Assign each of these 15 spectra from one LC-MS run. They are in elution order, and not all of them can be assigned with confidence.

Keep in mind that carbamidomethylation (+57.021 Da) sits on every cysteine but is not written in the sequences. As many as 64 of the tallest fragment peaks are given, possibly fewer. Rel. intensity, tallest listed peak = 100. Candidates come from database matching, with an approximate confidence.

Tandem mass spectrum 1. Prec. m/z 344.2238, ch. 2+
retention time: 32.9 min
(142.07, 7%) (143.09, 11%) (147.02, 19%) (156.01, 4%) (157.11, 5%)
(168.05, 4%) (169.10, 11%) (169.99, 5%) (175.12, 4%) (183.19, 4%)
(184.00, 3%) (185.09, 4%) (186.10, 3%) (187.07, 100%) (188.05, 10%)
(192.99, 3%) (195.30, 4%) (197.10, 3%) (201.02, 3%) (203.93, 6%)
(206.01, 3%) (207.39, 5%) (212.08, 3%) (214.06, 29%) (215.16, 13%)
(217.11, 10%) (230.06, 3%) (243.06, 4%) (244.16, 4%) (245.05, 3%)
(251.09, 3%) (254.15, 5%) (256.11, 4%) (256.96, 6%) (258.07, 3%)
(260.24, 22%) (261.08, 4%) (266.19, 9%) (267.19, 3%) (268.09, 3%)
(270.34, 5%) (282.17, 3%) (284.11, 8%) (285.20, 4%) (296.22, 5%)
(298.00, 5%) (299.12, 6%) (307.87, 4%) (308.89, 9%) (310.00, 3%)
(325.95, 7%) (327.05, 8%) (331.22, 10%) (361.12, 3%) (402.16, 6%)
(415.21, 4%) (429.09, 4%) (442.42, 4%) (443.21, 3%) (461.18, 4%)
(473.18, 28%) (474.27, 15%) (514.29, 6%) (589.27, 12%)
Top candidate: TIAAALK (80%)
Measured neutral mass: 686.433 Da
Peak identities: 147.02 y1+; 187.07 a2+; 197.10 b2-H2O+; 260.24 y2+; 331.22 y3+; 402.16 y4+; 473.18 y5+

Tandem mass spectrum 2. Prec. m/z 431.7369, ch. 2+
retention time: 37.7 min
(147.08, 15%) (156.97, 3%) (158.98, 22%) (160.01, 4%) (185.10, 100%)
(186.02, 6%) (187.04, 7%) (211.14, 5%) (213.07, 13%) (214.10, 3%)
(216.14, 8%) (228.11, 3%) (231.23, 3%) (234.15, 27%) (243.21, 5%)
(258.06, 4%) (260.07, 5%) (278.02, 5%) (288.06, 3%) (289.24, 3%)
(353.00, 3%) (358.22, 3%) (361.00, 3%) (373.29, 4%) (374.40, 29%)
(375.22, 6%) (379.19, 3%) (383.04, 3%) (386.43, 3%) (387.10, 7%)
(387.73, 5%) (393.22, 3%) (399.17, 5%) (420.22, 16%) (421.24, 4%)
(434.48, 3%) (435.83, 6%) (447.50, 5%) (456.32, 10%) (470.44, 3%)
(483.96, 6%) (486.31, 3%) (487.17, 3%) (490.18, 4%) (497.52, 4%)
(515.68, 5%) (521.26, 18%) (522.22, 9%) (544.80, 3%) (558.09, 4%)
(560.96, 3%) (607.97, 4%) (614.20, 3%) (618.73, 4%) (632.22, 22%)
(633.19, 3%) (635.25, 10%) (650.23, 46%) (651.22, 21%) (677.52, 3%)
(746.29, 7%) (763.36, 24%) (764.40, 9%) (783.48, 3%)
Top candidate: VIETWSK (95%)
Modifications: none; Molecular formula: C40H63N9O12; Calculated mass: 861.4596 Da; Cleavages seen: 6 of 6; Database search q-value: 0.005; Protein: DNA-directed RNA polymerase subunit beta' (rpoC, D6GQ34); Measured neutral mass: 861.459 Da
Peak identities: 147.08 y1+; 158.98 imm(W); 185.10 a2+; 213.07 b2+; 216.14 y2-H2O+; 234.15 y2+; 420.22 y3+; 421.24 y3+ isotope; 521.26 y4+; 632.22 y5-H2O+; 650.23 y5+; 651.22 y5+ isotope; 746.29 y6-NH3+; 763.36 y6+; 764.40 y6+ isotope

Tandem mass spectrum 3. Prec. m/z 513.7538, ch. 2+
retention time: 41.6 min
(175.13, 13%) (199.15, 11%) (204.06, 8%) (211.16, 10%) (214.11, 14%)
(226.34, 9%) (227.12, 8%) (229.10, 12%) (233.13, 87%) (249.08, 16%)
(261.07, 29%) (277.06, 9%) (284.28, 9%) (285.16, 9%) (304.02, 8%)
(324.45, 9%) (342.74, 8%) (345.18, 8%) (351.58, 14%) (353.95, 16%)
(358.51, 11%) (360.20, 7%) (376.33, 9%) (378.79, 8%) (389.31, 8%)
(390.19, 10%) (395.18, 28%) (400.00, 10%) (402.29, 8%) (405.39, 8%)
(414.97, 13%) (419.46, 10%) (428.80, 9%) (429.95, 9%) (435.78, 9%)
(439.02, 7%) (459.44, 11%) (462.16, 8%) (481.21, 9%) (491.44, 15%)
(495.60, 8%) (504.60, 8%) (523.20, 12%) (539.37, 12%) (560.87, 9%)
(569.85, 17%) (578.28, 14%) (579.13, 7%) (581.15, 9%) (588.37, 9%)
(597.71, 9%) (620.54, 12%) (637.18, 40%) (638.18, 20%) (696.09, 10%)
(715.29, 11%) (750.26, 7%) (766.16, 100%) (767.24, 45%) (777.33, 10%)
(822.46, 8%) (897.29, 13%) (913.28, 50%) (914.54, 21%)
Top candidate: LFENQGYR (90%)
Modifications: none; Molecular formula: C46H67N13O14; Calculated mass: 1025.4930 Da; Cleavages seen: 6 of 7; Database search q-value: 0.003; Protein: Aluminum resistance protein (HMPREF0389_01675, E8RK65); Measured neutral mass: 1025.493 Da
Peak identities: 175.13 y1+; 233.13 a2+; 261.07 b2+; 390.19 b3+; 395.18 y3+; 504.60 precursor-H2O++; 523.20 y4+; 637.18 y5+; 638.18 y5+ isotope; 766.16 y6+; 767.24 y6+ isotope; 913.28 y7+

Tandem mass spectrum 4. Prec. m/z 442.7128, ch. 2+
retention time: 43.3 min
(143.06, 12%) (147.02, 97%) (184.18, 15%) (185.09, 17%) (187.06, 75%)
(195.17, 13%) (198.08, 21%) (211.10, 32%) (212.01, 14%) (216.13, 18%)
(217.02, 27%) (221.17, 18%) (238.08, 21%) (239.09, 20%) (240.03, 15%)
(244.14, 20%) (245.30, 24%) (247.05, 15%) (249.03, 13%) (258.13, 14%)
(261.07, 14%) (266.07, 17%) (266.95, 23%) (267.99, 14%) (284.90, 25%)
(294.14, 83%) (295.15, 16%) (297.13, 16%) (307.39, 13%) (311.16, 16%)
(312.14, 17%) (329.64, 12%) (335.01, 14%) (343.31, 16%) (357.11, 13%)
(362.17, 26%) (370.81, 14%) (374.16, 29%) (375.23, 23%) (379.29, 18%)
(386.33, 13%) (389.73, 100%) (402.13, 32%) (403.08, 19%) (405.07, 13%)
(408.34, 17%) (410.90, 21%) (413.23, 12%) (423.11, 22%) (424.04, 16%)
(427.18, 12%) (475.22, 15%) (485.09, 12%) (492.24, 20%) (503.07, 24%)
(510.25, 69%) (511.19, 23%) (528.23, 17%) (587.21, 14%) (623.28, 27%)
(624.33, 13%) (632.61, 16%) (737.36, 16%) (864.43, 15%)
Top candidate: M[Oxidation]LESNFK (65%); M[Oxidation]LEANYK (10%)
Different peptides fit this precursor.
Measured neutral mass: 883.411 Da
Peak identities (first sequence): 147.02 y1+; 261.07 b2+; 294.14 y2+; 362.17 a3+; 408.34 y3+; 737.36 y6+

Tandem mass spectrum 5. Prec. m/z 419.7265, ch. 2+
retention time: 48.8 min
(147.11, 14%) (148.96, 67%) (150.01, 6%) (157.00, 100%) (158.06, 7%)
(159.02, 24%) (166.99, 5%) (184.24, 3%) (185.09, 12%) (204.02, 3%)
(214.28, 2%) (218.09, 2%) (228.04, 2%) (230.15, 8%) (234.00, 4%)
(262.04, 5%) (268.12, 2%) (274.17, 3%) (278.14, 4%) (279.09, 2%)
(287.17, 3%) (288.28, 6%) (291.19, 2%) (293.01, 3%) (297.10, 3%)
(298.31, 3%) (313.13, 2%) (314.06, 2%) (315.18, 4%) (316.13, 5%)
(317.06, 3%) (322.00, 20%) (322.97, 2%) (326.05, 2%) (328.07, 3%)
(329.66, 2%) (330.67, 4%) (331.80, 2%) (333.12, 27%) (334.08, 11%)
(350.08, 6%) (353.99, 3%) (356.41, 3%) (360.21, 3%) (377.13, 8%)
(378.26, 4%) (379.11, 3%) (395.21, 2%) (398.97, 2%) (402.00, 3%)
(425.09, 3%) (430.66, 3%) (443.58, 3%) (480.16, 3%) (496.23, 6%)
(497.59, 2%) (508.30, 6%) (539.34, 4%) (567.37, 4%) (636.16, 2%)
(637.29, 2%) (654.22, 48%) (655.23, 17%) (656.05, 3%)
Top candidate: AISAYWK (85%)
Modifications: none; Molecular formula: C41H59N9O10; Calculated mass: 837.4385 Da; Cleavages seen: 4 of 6; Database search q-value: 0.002; Protein: Isoleucine--tRNA ligase (ileS, D6GTD4); Measured neutral mass: 837.438 Da
Peak identities: 147.11 y1+; 157.00 a2+; 159.02 imm(W); 185.09 b2+; 316.13 y2-NH3+; 333.12 y2+; 496.23 y3+; 637.29 y5-NH3+; 654.22 y5+; 655.23 y5+ isotope

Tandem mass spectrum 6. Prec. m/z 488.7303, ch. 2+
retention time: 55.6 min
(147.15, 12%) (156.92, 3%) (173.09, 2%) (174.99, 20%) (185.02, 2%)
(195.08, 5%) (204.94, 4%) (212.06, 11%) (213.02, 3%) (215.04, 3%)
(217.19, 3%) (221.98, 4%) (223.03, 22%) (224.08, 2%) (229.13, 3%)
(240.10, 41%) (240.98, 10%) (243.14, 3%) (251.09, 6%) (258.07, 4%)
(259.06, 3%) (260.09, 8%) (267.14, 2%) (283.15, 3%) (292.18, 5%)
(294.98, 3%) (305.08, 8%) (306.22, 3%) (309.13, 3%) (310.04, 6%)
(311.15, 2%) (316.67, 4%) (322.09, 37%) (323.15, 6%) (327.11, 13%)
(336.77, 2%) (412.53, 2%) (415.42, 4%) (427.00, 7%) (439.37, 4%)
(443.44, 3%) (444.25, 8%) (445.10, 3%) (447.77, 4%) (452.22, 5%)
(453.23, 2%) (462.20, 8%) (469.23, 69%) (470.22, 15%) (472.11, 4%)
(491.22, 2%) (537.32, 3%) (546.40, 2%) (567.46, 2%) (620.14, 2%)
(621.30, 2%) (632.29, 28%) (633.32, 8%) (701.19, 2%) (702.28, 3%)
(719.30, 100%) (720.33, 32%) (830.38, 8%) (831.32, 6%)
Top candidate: EQSYFFR (85%)
Modifications: none; Molecular formula: C46H61N11O13; Calculated mass: 975.4450 Da; Cleavages seen: 5 of 6; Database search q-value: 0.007; Protein: Methionine--tRNA ligase (metG, D6GRZ5); Measured neutral mass: 975.446 Da
Peak identities: 174.99 y1+; 240.10 b2-H2O+; 258.07 b2+; 305.08 y2-NH3+; 322.09 y2+; 327.11 b3-H2O+; 452.22 y3-NH3+; 469.23 y3+; 470.22 y3+ isotope; 491.22 b4-NH3+; 632.29 y4+; 633.32 y4+ isotope; 702.28 y5-NH3+; 719.30 y5+; 720.33 y5+ isotope; 830.38 y6-NH3+

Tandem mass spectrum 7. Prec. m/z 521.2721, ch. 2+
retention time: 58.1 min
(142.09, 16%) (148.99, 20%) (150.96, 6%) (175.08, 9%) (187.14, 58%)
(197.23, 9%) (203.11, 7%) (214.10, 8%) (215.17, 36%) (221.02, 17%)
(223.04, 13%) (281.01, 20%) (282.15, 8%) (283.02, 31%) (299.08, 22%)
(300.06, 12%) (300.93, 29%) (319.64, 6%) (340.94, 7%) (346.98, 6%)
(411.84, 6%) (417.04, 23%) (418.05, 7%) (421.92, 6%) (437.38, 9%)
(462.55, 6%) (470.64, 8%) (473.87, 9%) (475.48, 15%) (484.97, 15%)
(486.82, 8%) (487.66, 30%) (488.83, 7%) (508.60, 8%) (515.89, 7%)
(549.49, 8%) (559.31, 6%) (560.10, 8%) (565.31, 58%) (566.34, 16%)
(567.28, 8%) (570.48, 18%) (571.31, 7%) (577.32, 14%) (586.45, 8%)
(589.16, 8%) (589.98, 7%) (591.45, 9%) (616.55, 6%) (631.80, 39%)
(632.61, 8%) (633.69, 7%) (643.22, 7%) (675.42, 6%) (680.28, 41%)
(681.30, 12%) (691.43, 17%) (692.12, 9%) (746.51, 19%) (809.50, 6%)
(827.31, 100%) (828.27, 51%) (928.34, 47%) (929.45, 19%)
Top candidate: ITFDGAVYR (95%)
Modifications: none; Molecular formula: C48H72N12O14; Calculated mass: 1040.5291 Da; Cleavages seen: 6 of 8; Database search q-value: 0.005; Protein: Phosphoribosylamine--glycine ligase (purD, D6GSD6); Measured neutral mass: 1040.530 Da
Peak identities: 175.08 y1+; 187.14 a2+; 197.23 b2-H2O+; 215.17 b2+; 283.02 y5++; 437.38 y3+; 565.31 y5+; 566.34 y5+ isotope; 680.28 y6+; 681.30 y6+ isotope; 827.31 y7+; 828.27 y7+ isotope; 928.34 y8+; 929.45 y8+ isotope

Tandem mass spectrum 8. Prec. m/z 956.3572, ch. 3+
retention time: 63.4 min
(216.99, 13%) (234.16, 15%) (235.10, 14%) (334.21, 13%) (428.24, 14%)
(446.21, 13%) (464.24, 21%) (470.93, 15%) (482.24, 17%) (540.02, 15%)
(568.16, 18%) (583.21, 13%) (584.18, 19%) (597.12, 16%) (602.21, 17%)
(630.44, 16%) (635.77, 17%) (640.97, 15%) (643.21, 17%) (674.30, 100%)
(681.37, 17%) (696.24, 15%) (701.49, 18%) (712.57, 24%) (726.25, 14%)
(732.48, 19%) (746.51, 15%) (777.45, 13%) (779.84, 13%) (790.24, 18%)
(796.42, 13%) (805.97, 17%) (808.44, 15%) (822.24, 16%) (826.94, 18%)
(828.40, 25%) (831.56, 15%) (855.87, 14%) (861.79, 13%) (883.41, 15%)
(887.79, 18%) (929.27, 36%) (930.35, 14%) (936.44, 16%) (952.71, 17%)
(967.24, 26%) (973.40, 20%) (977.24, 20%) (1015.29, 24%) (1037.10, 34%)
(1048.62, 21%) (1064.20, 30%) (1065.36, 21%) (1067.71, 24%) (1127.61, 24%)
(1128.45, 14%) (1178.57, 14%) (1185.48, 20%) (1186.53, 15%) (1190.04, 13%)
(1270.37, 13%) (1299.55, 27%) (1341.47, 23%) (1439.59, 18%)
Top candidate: no reliable match
Measured neutral mass: 2866.050 Da

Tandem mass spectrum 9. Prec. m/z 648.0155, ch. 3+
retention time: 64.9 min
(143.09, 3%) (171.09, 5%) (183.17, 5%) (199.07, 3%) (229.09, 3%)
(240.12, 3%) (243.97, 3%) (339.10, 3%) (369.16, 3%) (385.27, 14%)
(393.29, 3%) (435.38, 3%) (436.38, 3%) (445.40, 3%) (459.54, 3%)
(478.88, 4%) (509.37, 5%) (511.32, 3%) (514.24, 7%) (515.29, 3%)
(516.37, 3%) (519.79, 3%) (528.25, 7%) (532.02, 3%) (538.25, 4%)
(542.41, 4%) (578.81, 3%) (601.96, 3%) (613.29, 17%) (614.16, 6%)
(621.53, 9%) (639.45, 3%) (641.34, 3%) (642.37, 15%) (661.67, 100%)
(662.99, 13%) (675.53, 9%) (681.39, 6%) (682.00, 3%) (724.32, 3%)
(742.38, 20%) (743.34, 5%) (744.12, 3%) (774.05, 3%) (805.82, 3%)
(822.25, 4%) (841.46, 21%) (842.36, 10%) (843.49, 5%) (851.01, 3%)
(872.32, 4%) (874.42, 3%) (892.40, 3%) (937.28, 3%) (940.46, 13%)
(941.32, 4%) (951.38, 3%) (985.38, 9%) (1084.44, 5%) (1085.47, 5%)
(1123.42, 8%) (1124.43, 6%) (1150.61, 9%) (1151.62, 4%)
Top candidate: QQEYDKPIVVEVEPLR (99%)
Modifications: none; Molecular formula: C87H140N22O28; Calculated mass: 1941.0207 Da; Cleavages seen: 7 of 15; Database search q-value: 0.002; Protein: Multifunctional fusion protein (msrB, D6GT56); Measured neutral mass: 1941.025 Da
Peak identities: 229.09 a2+; 385.27 y3+; 514.24 y4+; 515.29 y4+ isotope; 613.29 y5+; 614.16 y5+ isotope; 642.37 precursor-H2O+++; 724.32 y6-H2O+; 742.38 y6+; 743.34 y6+ isotope; 841.46 y7+; 842.36 y7+ isotope; 872.32 b7-NH3+; 940.46 y8+; 941.32 y8+ isotope; 985.38 b8-NH3+; 1084.44 b9-NH3+; 1150.61 y10+; 1151.62 y10+ isotope

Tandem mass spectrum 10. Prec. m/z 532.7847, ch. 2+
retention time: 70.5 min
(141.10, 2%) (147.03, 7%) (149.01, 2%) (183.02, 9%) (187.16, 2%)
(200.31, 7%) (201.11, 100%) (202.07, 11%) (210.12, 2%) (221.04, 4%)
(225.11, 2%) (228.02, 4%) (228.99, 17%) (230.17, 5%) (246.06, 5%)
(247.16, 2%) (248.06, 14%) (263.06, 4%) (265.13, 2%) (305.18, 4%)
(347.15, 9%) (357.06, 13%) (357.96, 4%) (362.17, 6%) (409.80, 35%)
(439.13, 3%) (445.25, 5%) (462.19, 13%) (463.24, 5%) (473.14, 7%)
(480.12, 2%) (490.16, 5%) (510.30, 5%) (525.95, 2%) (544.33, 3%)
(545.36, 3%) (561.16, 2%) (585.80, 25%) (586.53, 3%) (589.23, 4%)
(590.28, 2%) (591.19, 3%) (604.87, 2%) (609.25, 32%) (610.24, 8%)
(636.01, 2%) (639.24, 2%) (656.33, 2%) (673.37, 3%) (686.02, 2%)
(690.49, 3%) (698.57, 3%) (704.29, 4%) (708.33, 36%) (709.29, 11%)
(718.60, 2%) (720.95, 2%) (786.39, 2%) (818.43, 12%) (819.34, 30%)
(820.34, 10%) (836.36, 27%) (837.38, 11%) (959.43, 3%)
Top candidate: DIQVFDVTK (98%)
Modifications: none; Molecular formula: C48H77N11O16; Calculated mass: 1063.5550 Da; Cleavages seen: 7 of 8; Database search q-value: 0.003; Protein: Metallo-beta-lactamase domain protein (HMPREF0389_01405, D6GTG7); Measured neutral mass: 1063.555 Da
Peak identities: 147.03 y1+; 201.11 a2+; 228.99 b2+; 248.06 y2+; 305.18 y5++; 347.15 y3+; 357.06 b3+; 357.96 b3+ isotope; 409.80 y7-H2O++; 439.13 b4-NH3+; 462.19 y4+; 463.24 y4+ isotope; 591.19 y5-H2O+; 609.25 y5+; 610.24 y5+ isotope; 708.33 y6+; 709.29 y6+ isotope; 818.43 y7-H2O+; 819.34 y7-NH3+; 820.34 y7-NH3+ isotope; 836.36 y7+; 837.38 y7+ isotope

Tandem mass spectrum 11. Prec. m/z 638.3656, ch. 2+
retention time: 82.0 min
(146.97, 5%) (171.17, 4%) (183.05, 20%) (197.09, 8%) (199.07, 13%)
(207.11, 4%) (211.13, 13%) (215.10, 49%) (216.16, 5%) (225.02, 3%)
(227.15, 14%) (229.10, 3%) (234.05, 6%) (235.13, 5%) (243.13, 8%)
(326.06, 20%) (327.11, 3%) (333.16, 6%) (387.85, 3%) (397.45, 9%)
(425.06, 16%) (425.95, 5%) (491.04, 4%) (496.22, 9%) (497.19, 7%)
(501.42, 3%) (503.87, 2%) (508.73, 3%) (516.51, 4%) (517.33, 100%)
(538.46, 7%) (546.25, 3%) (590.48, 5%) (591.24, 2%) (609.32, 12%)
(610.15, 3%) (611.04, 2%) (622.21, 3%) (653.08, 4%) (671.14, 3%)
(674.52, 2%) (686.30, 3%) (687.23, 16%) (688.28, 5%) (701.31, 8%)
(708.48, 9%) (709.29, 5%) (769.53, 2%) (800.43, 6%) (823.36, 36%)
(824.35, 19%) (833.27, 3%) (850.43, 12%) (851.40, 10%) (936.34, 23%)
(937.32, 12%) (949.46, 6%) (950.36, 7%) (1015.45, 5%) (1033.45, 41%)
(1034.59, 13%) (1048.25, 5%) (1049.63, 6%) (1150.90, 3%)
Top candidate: EIPLDVIYVSK (99%)
Modifications: none; Molecular formula: C60H98N12O18; Calculated mass: 1274.7122 Da; Cleavages seen: 9 of 10; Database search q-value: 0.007; Protein: RNA methyltransferase, TrmH family, group 3 (HMPREF0389_01072, D6GQU7); Measured neutral mass: 1274.717 Da
Peak identities: 146.97 y1+; 215.10 a2+; 225.02 b2-H2O+; 234.05 y2+; 243.13 b2+; 333.16 y3+; 496.22 y4+; 517.33 y9++; 609.32 y5+; 610.15 y5+ isotope; 708.48 y6+; 709.29 y6+ isotope; 823.36 y7+; 824.35 y7+ isotope; 936.34 y8+; 937.32 y8+ isotope; 1015.45 y9-H2O+; 1033.45 y9+; 1034.59 y9+ isotope

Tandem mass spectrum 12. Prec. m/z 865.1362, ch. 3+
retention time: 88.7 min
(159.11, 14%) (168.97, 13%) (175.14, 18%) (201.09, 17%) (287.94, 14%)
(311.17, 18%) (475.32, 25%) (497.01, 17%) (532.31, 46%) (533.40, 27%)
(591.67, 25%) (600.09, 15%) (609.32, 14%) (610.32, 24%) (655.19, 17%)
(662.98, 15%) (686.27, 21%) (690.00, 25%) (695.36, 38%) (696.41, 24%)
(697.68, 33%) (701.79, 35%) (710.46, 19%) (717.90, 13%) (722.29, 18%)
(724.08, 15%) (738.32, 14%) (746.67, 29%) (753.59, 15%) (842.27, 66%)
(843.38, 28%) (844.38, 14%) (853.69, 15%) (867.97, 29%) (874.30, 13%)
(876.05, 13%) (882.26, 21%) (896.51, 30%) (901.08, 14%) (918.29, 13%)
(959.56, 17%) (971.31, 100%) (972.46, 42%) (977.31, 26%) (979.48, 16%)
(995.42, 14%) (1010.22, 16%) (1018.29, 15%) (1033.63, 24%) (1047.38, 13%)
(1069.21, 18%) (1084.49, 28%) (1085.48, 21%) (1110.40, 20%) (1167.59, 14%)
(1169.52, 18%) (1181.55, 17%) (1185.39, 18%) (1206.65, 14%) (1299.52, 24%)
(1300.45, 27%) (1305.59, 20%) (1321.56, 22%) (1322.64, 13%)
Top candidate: IEKTTPILVADINTIEFYGGGSVR (99%)
Modifications: none; Molecular formula: C117H189N29O37; Calculated mass: 2592.3799 Da; Cleavages seen: 12 of 23; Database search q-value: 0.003; Protein: Amidinotransferase family protein (HMPREF0389_00349, D6GRZ3); Measured neutral mass: 2592.387 Da
Peak identities: 175.14 y1+; 475.32 y5+; 532.31 y6+; 695.36 y7+; 842.27 y8+; 843.38 y8+ isotope; 896.51 b8+; 971.31 y9+; 972.46 y9+ isotope; 995.42 b9+; 1084.49 y10+; 1085.48 y10+ isotope; 1181.55 b11+; 1185.39 y11+; 1299.52 y12+

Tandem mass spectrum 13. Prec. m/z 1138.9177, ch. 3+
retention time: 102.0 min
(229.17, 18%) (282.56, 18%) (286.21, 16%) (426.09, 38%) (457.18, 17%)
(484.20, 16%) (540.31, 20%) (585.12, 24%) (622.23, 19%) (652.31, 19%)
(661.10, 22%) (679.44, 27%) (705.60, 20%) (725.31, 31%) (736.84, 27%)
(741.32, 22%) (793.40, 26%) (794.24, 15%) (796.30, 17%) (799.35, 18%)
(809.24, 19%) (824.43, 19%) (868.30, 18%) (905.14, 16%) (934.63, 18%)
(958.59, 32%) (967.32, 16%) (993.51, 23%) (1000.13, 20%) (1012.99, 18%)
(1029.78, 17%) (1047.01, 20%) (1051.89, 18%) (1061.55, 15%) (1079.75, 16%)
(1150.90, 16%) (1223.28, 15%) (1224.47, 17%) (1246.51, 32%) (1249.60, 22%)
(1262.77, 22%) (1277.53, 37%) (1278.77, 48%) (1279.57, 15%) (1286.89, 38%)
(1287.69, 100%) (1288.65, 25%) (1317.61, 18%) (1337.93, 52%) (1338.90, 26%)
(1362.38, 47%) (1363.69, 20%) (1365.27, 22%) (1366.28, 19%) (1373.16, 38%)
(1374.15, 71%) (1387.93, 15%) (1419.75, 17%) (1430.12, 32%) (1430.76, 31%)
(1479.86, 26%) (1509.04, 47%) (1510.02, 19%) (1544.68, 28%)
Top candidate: not identified
Measured neutral mass: 3413.731 Da

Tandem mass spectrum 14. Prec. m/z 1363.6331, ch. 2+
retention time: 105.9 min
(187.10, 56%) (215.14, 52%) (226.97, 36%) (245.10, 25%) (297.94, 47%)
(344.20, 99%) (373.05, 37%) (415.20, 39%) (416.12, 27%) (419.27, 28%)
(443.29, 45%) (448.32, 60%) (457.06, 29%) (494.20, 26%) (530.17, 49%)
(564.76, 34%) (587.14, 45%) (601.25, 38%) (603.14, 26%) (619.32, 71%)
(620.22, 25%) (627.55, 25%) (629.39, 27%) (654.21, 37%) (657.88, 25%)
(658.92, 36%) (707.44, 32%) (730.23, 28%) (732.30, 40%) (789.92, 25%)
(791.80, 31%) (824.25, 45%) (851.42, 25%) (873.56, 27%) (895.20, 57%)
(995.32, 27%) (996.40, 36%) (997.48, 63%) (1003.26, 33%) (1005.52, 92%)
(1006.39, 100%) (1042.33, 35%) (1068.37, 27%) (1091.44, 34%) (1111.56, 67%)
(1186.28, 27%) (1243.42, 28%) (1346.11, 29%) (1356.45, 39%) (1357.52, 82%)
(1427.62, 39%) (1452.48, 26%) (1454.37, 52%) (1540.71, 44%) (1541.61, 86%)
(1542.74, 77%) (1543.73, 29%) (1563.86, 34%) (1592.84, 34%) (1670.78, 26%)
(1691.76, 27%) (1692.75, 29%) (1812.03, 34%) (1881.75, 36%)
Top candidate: unassigned
Measured neutral mass: 2725.252 Da

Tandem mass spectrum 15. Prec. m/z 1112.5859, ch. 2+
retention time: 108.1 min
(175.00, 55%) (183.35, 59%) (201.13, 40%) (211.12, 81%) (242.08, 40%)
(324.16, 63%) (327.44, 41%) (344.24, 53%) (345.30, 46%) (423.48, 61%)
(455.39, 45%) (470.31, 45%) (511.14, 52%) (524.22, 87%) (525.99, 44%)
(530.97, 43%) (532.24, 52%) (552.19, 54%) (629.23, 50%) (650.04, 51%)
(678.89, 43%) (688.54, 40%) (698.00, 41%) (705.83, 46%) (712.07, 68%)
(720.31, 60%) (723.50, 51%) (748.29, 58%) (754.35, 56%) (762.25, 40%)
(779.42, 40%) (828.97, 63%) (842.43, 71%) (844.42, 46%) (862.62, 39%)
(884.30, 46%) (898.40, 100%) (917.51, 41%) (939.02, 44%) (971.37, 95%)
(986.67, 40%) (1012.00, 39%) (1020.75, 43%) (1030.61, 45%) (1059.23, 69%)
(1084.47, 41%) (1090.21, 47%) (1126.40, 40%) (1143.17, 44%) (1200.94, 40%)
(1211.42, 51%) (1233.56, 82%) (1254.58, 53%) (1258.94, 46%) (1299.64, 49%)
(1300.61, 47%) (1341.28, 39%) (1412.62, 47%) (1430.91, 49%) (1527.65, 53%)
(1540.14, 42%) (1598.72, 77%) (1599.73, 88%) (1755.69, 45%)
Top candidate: no reliable match
Measured neutral mass: 2223.157 Da

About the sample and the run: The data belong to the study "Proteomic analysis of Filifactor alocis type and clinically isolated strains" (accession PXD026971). The analysed material came from Filifactor alocis. Experimental condition: material: cells; medium: fastidious anaerobe agar; time: 3 days; extract: tryptic digest (PreOmics iST). Protease for the digest: trypsin. The instrument was Orbitrap Fusion, and the fragmentation method was HCD. Fragments were measured at unit resolution, so match them within 0.5 m/z.